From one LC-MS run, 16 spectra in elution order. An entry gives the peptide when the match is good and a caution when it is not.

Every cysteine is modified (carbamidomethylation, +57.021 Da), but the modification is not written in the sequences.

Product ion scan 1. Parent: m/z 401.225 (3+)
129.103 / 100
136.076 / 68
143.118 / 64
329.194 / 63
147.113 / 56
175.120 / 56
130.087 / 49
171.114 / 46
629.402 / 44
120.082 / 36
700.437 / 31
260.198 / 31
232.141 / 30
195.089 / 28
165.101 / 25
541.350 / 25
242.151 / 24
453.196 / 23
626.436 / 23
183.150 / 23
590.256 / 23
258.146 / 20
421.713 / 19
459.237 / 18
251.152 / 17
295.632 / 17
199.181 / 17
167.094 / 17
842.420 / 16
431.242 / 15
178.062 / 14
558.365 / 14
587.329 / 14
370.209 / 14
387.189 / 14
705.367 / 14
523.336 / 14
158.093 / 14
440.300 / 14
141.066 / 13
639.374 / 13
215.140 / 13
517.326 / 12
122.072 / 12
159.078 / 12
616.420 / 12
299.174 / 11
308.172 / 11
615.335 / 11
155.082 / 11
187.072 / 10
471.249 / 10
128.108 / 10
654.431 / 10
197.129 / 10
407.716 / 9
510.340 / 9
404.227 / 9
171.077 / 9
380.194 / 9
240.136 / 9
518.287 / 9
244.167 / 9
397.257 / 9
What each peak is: 147.113 y1 +K, 518.287 y4 +LEE, 615.335 y5 +P, 308.172 y5 2+, 459.237 b3 +[+26.0157]-RFE, 587.329 b4 +K, 129.103 y1-H2O, 130.087 y1-NH3, 258.146 y2-H2O, 387.189 y3-H2O, 431.242 a3, 120.082 Imm-F
Proposed sequence: [+26.0157]-RFEKPLEEK (prob. 50%)
Neutral mass: 1200.653 Da

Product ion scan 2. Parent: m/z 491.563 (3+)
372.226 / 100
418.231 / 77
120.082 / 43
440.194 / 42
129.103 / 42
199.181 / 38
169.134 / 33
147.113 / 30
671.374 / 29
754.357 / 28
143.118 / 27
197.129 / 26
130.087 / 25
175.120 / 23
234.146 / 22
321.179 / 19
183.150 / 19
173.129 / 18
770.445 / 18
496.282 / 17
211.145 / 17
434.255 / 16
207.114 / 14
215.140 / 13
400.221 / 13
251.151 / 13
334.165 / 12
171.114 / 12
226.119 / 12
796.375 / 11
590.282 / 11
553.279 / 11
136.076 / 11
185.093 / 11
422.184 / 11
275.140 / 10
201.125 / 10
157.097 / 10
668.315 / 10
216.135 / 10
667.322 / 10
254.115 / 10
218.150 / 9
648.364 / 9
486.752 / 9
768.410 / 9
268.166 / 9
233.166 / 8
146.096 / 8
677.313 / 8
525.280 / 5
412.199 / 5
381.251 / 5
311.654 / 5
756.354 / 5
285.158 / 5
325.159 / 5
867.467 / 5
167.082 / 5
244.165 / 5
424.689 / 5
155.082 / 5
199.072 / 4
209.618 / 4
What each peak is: 147.113 y1 +K, 234.146 y2 +S, 321.179 y3 +S, 418.231 y4 +P, 209.618 y4 2+, 590.282 y6 +GD, 677.313 y7 +S, 440.194 b3 +[+26.0157]-EFH, 553.279 b4 +L, 667.322 b5 +N, 334.165 b5 2+, 129.103 y1-H2O, 130.087 y1-NH3, 216.135 y2-H2O, 400.221 y4-H2O, 422.184 b3-H2O, 325.159 b5-H2O 2+, 275.140 a2, 412.199 a3, 525.280 a4, 120.082 Imm-F
Proposed sequence: [+26.0157]-EFHLNESGDPSSK (prob. 85%)
Neutral mass: 1471.667 Da

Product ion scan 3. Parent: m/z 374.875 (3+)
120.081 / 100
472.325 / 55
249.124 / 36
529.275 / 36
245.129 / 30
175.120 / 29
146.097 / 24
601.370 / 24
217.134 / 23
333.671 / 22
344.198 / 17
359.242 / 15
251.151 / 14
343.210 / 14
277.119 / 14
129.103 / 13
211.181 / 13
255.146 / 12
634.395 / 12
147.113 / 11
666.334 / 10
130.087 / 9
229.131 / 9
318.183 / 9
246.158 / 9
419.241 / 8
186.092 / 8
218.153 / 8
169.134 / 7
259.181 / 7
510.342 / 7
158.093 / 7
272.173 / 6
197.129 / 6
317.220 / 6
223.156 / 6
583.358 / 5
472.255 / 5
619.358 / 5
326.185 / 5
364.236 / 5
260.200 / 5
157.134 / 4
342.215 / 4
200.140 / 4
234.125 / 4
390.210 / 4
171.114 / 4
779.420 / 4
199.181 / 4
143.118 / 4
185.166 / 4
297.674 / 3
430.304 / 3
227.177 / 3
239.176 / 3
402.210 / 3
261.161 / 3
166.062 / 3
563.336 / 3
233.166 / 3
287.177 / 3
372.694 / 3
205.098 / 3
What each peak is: 175.120 y1 +R, 272.173 y2 +P, 343.210 y3 +A, 472.255 y4 +E, 529.275 y5 +G, 666.334 y6 +H, 333.671 y6 2+, 779.420 y7 +L, 390.210 y7 2+, 245.129 b2 +[+26.0157]-FA, 344.198 b3 +V, 297.674 b5 2+ +LH, 326.185 b6 2+ +G, 158.093 y1-NH3, 255.146 y2-NH3, 146.097 a1, 217.134 a2, 143.118 int AV-CO, 171.114 int AV, 223.156 int LH-CO, 251.151 int LH, 120.081 Imm-F
Proposed sequence: [+26.0157]-FAVLHGEAPR (prob. 85%)
Protein match: Eukaryotic translation initiation factor 3 subunit B (EIF3B, P55884)
Position in protein: 577-586
Species: Homo sapiens
Neutral mass: 1121.603 Da

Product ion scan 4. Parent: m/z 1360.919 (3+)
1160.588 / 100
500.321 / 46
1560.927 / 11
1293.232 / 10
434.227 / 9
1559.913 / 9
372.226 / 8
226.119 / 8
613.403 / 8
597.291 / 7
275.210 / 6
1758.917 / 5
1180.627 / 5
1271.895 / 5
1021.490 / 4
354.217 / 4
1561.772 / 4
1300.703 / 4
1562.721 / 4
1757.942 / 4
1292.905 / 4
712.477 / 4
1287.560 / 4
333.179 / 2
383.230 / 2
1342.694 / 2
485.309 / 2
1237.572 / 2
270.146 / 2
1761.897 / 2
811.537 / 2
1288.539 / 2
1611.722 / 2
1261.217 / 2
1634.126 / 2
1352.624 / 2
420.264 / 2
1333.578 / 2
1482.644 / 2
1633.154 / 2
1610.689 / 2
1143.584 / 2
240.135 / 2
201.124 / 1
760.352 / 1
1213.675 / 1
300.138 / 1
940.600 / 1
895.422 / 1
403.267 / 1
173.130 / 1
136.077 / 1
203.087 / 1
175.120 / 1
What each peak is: 275.210 y2 +KK, 403.267 y3 +Q, 500.321 y4 +P, 613.403 y5 +I, 712.477 y6 +V, 811.537 y7 +V, 940.600 y8 +E, 1213.675 y11 +SGE, 1300.703 y12 +S, 203.087 b2 +MA, 300.138 b3 +P, 354.217 int PQK, 420.264 int PPPK
Proposed sequence: MAPPPKEVEEDSEDEEM[+15.9949]SEDEEDDSSGEEVVIPQKK as its M+2 isotope (prob. 90%)
Formula: C166H260N40O75S2
Protein match: Nucleolin (NCL, P19338)
Position in protein: 17-52
Species: Homo sapiens
Neutral mass: 4079.735 Da (M+2 peak)

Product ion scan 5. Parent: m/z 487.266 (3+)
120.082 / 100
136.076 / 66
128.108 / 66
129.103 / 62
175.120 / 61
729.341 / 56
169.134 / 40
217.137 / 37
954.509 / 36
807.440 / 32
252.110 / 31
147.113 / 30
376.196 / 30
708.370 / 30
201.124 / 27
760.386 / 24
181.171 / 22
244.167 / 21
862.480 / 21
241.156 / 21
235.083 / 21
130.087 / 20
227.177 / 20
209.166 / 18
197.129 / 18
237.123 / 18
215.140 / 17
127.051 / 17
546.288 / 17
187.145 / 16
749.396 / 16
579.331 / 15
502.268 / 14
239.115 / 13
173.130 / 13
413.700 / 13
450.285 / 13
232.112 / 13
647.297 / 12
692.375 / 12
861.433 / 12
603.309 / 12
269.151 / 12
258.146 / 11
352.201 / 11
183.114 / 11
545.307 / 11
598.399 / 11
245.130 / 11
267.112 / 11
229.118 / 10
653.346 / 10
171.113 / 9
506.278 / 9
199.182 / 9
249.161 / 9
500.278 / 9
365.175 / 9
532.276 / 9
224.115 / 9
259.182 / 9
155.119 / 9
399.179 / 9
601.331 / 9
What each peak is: 175.120 y1 +R, 450.285 y3 +FK, 579.331 y4 +E, 708.370 y5 +E, 807.440 y6 +V, 954.509 y7 +F, 546.288 y8 2+ +H, 603.309 y9 2+ +N, 506.278 b4, 653.346 b5 +F, 245.130 b4-NH3 2+, 128.108 a1, 227.177 a2, 399.179 int NHF, 120.082 Imm-F
Proposed sequence: [+42.0106]-LVNHFVEEFKR (prob. 80%)
Neutral mass: 1458.776 Da

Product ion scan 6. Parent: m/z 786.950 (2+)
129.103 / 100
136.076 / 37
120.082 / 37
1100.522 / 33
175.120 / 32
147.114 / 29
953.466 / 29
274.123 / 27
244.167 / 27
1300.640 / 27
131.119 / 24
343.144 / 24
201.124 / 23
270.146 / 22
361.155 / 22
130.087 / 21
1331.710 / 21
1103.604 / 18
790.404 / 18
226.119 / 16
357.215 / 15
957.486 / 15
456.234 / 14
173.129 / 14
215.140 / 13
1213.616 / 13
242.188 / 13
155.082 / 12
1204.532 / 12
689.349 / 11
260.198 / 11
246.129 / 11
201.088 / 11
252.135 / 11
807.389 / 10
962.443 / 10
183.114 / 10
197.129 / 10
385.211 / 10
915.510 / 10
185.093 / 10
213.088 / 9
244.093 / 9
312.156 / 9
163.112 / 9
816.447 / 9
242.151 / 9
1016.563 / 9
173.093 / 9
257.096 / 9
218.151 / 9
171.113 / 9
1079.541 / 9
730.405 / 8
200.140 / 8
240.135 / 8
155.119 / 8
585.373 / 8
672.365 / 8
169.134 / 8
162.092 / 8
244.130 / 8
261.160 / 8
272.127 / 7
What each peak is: 147.114 y1 +K, 260.198 y2 +L, 816.447 y7, 915.510 y8 +V, 1016.563 y9 +T, 1103.604 y10 +S, 1331.710 y12 +DL, 730.405 y13 2+ +K, 242.188 b2 +IK, 357.215 b3 +D, 129.103 y1-H2O, 130.087 y1-NH3
Proposed sequence: IKDLSTVEALQ[+0.9840]NLK (prob. 60%) / IKDLSTVEALQN[+0.9840]LK (prob. 30%)
Protein match: Acidic leucine-rich nuclear phosphoprotein 32 family member E (ANP32E, Q9BTT0)
Position in protein: 100-113
Species: Homo sapiens
Neutral mass: 1571.885 Da

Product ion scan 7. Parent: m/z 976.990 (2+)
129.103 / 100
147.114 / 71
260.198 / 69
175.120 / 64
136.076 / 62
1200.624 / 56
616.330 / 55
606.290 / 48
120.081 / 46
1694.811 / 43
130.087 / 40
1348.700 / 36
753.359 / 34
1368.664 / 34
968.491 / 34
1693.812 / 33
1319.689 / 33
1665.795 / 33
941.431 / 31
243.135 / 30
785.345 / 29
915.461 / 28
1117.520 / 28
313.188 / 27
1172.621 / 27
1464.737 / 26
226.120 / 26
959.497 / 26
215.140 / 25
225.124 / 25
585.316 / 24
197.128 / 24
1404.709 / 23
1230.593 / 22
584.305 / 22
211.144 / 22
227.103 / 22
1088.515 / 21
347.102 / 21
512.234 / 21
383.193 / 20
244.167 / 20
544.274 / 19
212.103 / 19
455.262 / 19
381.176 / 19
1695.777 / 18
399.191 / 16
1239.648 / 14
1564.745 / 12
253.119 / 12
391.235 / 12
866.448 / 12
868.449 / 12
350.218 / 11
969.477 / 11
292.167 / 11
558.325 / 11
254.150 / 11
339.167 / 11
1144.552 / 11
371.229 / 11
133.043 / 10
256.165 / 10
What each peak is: 147.114 y1 +K, 260.198 y2 +L, 606.290 y5 +GCE, 753.359 y6 +F, 866.448 y7 +L, 1368.664 y11, 585.316 b5, 544.274 b9 2+, 1200.624 b10 +L, 1404.709 b12 +FG, 1564.745 b13 +C, 129.103 y1-H2O, 130.087 y1-NH3, 371.229 y3-H2O, 1172.621 a10, 347.102 int GCE, 120.081 Imm-F, 133.043 Imm-C(cam), 136.076 Imm-Y
Proposed sequence: MSPLRPQNYLFGCELK (prob. 99%)
Formula: C87H137N23O24S2
Protein match: Nucleophosmin (NPM1, P06748)
Position in protein: 9-24
Species: Homo sapiens
Neutral mass: 1951.965 Da
Specificity: one end was not made by the enzyme

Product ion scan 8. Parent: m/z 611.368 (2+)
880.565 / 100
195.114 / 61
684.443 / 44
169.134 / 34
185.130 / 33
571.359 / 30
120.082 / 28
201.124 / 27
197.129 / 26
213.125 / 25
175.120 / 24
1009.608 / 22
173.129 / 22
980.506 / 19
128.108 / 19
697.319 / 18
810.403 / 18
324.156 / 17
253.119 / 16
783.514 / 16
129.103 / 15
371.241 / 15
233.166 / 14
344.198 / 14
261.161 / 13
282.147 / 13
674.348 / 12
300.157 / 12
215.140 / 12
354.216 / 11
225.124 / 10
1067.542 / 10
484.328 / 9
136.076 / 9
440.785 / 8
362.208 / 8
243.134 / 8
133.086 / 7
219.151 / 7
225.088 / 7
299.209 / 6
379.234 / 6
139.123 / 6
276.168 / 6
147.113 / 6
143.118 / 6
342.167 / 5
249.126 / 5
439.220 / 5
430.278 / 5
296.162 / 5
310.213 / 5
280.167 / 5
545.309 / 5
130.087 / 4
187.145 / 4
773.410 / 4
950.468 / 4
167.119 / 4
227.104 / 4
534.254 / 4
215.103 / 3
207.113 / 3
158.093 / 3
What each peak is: 175.120 y1 +R, 371.241 y3 +PV, 484.328 y4 +L, 571.359 y5 +S, 684.443 y6 +L, 783.514 y7 +V, 880.565 y8 +P, 440.785 y8 2+, 1009.608 y9 +E, 213.125 b2 +[+26.0157]-VS, 342.167 b3 +E, 439.220 b4 +P, 158.093 y1-NH3, 354.216 y3-NH3, 195.114 b2-H2O, 324.156 b3-H2O, 185.130 a2, 169.134 int PV-CO, 173.129 int LS-CO, 197.129 int PV, 201.124 int LS, 227.104 int EP, 310.213 int PVL
Proposed sequence: [+26.0157]-VSEPVLSLPVR (prob. 85%)
Protein match: RNA demethylase ALKBH5 (ALKBH5, Q6P6C2)
Position in protein: 239-249
Species: Homo sapiens
Neutral mass: 1220.721 Da

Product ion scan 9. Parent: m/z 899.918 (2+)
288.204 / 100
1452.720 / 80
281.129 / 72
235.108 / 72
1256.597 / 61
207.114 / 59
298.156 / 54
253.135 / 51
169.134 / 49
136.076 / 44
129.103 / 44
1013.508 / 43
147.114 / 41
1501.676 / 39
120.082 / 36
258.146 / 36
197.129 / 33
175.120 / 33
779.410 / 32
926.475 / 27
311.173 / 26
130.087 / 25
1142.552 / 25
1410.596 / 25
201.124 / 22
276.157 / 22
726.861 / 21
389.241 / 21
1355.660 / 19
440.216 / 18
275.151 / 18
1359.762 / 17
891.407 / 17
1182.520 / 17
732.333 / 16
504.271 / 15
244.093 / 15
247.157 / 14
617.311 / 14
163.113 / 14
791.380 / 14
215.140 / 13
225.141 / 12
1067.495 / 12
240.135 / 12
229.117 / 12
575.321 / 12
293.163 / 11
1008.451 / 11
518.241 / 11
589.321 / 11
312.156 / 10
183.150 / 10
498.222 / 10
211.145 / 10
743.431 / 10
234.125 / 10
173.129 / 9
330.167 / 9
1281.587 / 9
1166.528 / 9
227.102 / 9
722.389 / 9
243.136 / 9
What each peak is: none made
Proposed sequence: unidentified
Neutral mass: 1797.821 Da

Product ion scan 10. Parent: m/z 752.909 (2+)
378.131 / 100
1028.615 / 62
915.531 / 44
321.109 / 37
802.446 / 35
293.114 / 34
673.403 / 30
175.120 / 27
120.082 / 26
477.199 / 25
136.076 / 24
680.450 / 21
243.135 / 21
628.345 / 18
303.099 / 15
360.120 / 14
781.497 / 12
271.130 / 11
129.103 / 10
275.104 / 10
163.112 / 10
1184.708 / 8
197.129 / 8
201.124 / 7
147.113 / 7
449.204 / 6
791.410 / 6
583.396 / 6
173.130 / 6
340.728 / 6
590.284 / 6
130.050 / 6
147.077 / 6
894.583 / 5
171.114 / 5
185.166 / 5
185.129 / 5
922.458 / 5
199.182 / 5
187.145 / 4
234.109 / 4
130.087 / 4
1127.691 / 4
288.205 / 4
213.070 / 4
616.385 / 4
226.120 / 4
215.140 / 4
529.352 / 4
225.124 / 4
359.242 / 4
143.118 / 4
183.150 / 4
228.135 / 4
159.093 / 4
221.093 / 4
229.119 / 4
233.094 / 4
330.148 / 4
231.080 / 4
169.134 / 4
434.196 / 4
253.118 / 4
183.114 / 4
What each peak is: 175.120 y1 +R, 288.205 y2 +L, 359.242 y3 +A, 529.352 y5 +GL, 616.385 y6 +S, 673.403 y7 +G, 802.446 y8 +E, 915.531 y9 +L, 1028.615 y10 +L, 1127.691 y11 +V, 1184.708 y12 +G, 321.109 b2 +[+42.0106]-DY, 378.131 b3 +G, 477.199 b4 +V, 590.284 b5 +L, 303.099 b2-H2O, 360.120 b3-H2O, 130.050 a1, 293.114 a2, 449.204 a4, 143.118 int GL-CO, 171.114 int GL, 185.129 int LA, 215.140 int LE-CO, 221.093 int YG, 225.124 int LE-H2O, 243.135 int LE, 136.076 Imm-Y
Proposed sequence: [+42.0106]-DYGVLLEGSGLALR (prob. 80%)
Neutral mass: 1503.803 Da

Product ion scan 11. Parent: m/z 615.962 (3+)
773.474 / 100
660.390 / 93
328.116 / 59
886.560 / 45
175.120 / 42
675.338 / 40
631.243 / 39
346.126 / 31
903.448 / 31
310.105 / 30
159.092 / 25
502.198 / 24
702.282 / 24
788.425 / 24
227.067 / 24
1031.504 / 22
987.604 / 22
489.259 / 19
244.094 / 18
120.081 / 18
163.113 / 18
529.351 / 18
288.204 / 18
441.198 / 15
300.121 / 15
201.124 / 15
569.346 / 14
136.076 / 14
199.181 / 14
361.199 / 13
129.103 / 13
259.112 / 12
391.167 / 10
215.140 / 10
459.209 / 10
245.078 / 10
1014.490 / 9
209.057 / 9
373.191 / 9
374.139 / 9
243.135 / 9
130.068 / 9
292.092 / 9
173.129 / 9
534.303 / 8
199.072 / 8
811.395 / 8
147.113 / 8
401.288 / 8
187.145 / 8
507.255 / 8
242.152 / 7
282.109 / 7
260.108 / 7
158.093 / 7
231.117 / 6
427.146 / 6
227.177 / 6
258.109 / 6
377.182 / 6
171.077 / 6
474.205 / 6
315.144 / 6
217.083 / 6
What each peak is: 175.120 y1 +R, 361.199 y2 +W, 489.259 y3 +Q, 675.338 y4 +W, 788.425 y5 +L, 903.448 y6 +D, 1031.504 y7 +Q, 259.112 b2 +[+26.0157]-MT, 374.139 b3 +D, 502.198 b4 +Q, 631.243 b5 +E, 702.282 b6 +A, 158.093 y1-NH3, 1014.490 y7-NH3, 507.255 y7-H2O 2+, 130.068 a1, 231.117 a2, 474.205 a4, 159.092 Imm-W
Proposed sequence: [+26.0157]-MTDQEAIQDLWQWR (prob. 90%)
Protein match: Nucleophosmin (NPM1, P06748)
Position in protein: 278-291
Species: Homo sapiens
Neutral mass: 1844.864 Da

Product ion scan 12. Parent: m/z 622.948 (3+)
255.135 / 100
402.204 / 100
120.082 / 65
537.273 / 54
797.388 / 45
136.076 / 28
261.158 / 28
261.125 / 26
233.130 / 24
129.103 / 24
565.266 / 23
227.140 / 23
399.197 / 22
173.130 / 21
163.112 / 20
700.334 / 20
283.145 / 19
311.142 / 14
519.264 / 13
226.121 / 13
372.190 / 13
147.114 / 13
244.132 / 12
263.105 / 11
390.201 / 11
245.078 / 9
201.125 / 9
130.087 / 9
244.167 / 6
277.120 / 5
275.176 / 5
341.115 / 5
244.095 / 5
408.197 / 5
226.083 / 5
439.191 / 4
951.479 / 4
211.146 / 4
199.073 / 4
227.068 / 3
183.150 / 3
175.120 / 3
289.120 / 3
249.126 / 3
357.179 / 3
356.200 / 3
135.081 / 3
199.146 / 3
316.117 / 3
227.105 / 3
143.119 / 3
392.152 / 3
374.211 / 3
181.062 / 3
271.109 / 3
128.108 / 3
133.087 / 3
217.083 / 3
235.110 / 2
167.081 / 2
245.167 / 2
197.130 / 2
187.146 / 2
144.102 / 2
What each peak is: 147.114 y1 +K, 261.158 y2 +N, 390.201 y3 +E, 537.273 y4 +F, 700.334 y5 +Y, 797.388 y6 +P, 399.197 y6 2+, 255.135 b2 +[+26.0157]-ID, 402.204 b3 +F, 565.266 b4 +Y, 129.103 y1-H2O, 130.087 y1-NH3, 244.132 y2-NH3, 372.190 y3-H2O, 519.264 y4-H2O, 227.140 a2, 374.211 a3, 217.083 int DE-CO, 226.083 int EN-H2O, 227.068 int DE-H2O, 233.130 int PY-CO, 235.110 int DF-CO, 244.095 int EN, 245.078 int DE, 249.126 int FE-CO, 261.125 int PY, 263.105 int DF, 277.120 int FE, 283.145 int FY-CO, 311.142 int FY, 408.197 int PYF, 120.082 Imm-F, 136.076 Imm-Y
Proposed sequence: [+26.0157]-IDFYFDENPYFENK (prob. 90%)
Neutral mass: 1865.822 Da

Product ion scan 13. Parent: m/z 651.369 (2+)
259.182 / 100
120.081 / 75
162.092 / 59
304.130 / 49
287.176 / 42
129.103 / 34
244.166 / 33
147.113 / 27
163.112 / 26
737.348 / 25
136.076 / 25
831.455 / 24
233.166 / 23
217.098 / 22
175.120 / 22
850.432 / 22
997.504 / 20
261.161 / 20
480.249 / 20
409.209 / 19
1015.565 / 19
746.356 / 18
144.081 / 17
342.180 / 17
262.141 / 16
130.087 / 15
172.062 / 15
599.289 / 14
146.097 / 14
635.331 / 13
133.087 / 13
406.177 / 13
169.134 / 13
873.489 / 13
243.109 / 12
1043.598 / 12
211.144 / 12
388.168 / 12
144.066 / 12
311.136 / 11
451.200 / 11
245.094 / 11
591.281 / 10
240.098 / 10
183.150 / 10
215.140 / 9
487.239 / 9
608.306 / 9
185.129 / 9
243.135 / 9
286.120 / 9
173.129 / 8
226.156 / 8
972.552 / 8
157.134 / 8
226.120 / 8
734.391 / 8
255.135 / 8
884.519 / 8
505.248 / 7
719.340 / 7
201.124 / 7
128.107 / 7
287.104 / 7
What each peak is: 147.113 y1 +K, 244.166 y2 +P, 884.519 y8, 1015.565 y9 +M, 287.176 b2 +[+26.0157]-FL, 505.248 b4 +MS, 831.455 b7 +LVN, 129.103 y1-H2O, 130.087 y1-NH3, 226.156 y2-H2O, 487.239 b4-H2O, 146.097 a1, 259.182 a2, 342.180 int VNQ, 120.081 Imm-F
Proposed sequence: [+26.0157]-FLMSLVNQVPK (prob. 80%)
Neutral mass: 1300.723 Da

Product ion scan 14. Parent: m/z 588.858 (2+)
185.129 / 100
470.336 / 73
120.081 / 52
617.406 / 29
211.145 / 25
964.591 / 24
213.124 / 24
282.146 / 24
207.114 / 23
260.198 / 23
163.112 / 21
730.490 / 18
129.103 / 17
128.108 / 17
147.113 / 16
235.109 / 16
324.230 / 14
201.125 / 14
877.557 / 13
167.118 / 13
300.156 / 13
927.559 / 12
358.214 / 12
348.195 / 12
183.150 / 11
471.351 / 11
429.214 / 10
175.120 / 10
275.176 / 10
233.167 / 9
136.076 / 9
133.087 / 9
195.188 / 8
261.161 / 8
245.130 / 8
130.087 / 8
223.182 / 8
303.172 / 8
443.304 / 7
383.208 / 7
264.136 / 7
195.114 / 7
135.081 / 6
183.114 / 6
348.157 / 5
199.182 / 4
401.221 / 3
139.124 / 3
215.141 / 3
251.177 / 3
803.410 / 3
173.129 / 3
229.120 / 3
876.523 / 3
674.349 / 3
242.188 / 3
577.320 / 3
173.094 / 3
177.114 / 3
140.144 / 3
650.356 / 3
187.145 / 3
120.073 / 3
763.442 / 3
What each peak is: 147.113 y1 +K, 260.198 y2 +L, 470.336 y4 +PL, 617.406 y5 +F, 730.490 y6 +L, 877.557 y7 +F, 964.591 y8 +S, 213.124 b2 +[+42.0106]-GL, 300.156 b3 +S, 129.103 y1-H2O, 130.087 y1-NH3, 242.188 y2-H2O, 195.114 b2-H2O, 282.146 b3-H2O, 429.214 b4-H2O, 185.129 a2, 173.129 int LS-CO, 183.114 int LS-H2O, 183.150 int PL-CO, 201.125 int LS, 207.114 int SF-CO, 211.145 int PL, 233.167 int FL-CO, 235.109 int SF, 245.130 int FP, 261.161 int FL, 324.230 int PLL, 348.195 int LSF, 358.214 int LFP, 120.081 Imm-F
Proposed sequence: [+42.0106]-GLSFLFPLLK (prob. 85%)
Formula: C60H93N11O13
Protein match: Eukaryotic translation initiation factor 4 gamma 2 (EIF4G2, P78344)
Position in protein: 723-732
Species: Homo sapiens
Neutral mass: 1175.701 Da

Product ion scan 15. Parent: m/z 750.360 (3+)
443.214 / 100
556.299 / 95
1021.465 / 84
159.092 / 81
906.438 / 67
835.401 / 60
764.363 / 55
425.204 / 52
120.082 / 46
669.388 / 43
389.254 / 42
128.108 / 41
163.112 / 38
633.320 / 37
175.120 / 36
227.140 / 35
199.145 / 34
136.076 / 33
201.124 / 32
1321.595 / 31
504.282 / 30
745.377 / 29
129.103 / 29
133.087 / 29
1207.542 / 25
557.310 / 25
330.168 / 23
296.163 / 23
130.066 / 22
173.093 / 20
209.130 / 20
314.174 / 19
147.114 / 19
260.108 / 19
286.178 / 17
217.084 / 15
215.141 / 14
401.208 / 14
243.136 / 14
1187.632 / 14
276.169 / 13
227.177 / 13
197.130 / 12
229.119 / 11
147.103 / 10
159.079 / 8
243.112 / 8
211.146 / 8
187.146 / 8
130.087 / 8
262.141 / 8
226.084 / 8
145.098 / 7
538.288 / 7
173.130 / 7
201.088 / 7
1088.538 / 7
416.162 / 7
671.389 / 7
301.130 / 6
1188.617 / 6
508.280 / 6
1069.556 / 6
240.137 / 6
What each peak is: 175.120 y1 +R, 276.169 y2 +T, 389.254 y3 +L, 504.282 y4 +D, 633.320 y5 +E, 764.363 y6 +M, 835.401 y7 +A, 906.438 y8 +A, 1021.465 y9 +D, 1207.542 y10 +W, 1321.595 y11 +N, 227.140 b2 +[+42.0106]-LA, 314.174 b3 +S, 443.214 b4 +E, 556.299 b5 +I, 669.388 b6 +L, 209.130 b2-H2O, 296.163 b3-H2O, 425.204 b4-H2O, 538.288 b5-H2O, 128.108 a1, 199.145 a2, 286.178 a3, 159.079 int AS, 187.146 int LT-CO, 197.130 int LT-H2O, 201.124 int DL-CO, 215.141 int LT, 217.084 int SE, 227.177 int IL, 229.119 int DL, 243.136 int EI, 260.108 int MQ, 301.130 int NW, 330.168 int SEI, 401.208 int ASEI, 159.092 Imm-W
Proposed sequence: [+42.0106]-LASEILMQNWDAAMEDLTR (prob. 90%)
Formula: C96H153N25O33S2
Protein match: Eukaryotic translation initiation factor 3 subunit E (EIF3E, P60228)
Position in protein: 173-191
Species: Homo sapiens
Neutral mass: 2248.058 Da

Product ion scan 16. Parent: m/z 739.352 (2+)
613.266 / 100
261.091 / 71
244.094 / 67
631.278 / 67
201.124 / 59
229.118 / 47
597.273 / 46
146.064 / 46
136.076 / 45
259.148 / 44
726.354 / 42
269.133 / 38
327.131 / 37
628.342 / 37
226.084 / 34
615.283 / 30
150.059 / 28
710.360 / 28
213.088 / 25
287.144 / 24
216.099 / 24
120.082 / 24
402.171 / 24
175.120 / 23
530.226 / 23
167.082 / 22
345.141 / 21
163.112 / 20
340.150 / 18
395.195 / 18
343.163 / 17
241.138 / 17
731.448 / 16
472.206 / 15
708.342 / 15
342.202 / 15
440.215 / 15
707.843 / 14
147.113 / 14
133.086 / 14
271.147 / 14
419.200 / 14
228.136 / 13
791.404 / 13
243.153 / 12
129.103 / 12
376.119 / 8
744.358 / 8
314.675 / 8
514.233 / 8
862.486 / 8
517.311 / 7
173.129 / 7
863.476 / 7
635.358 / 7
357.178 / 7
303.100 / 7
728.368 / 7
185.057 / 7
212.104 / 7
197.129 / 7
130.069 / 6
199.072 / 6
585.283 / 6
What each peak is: 150.059 y1 +M, 287.144 b2 +[+42.0106]-ML, 402.171 b3 +D, 530.226 b4 +Q, 631.278 b5 +T, 744.358 b6 +L, 261.091 y2-H2O, 376.119 y3-NH3, 269.133 b2-H2O, 613.266 b5-H2O, 726.354 b6-H2O, 146.064 a1, 259.148 a2, 327.131 int DQT-H2O, 342.202 int LLD, 343.163 int DLN, 345.141 int DQT, 357.178 int LDQ, 472.206 int DLNE
Proposed sequence: [+42.0106]-MLDQTLLDLNEM (prob. 90%)
Formula: C62H104N14O23S2
Protein match: Isoform 2 of Tropomyosin alpha-3 chain (TPM3, P06753-2)
Position in protein: 237-248
Species: Homo sapiens
Neutral mass: 1476.689 Da

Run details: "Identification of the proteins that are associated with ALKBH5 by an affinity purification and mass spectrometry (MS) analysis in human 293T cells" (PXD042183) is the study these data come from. Sample species: Homo sapiens. Nuclear extracts of HA-ALKBH5 293T cells immunoprecipitated with anti-HA antibody and protein A/G beads, run briefly into SDS gel, single gel slice excised, digested, analysed on Q Exactive. The digestion used trypsin. Setup: Q Exactive, HCD.